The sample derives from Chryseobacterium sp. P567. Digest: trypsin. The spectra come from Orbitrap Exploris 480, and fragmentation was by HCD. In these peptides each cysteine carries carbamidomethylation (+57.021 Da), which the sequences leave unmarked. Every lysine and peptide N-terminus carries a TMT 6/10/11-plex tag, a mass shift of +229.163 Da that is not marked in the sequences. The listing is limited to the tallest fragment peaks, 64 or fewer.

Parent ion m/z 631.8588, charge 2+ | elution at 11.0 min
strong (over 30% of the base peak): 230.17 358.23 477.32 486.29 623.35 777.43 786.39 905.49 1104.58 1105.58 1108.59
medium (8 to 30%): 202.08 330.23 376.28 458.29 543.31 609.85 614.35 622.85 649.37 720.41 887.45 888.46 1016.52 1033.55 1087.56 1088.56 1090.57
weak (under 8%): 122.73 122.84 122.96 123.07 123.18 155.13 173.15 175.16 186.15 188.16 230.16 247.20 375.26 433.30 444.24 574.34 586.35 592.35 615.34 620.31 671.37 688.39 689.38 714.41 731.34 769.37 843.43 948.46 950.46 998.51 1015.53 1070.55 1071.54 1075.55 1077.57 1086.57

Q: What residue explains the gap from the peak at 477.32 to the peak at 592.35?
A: Gap: 115.03 | Match: aspartate (D) | Residue mass: 115.03

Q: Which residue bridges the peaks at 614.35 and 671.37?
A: Observed difference: 57.02. Matching residue: glycine (G). Residue mass: 57.02.

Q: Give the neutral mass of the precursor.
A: The expression (m/z − 1.00728) × 2 evaluates to 1261.703 Da.

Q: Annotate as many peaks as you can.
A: 376.28 = y1 +K, 477.32 = y2 +T, 592.35 = y3 +D, 649.37 = y4 +G, 720.41 = y5 +A, 777.43 = y6 +G, 905.49 = y7 +Q, 358.23 = b1 +Q, 486.29 = b2 +Q, 543.31 = b3 +G, 614.35 = b4 +A, 671.37 = b5 +G, 786.39 = b6 +D, 574.34 = y3-H2O, 888.46 = y7-NH3, 444.24 = y7-H2O++, 769.37 = b6-NH3, 330.23 = a1, 458.29 = a2, 586.35 = a4, 622.85 = parent-H2O++, 623.35 = parent-NH3++, 230.17 = whole tag

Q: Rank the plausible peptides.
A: QQGAGDTK (0.99)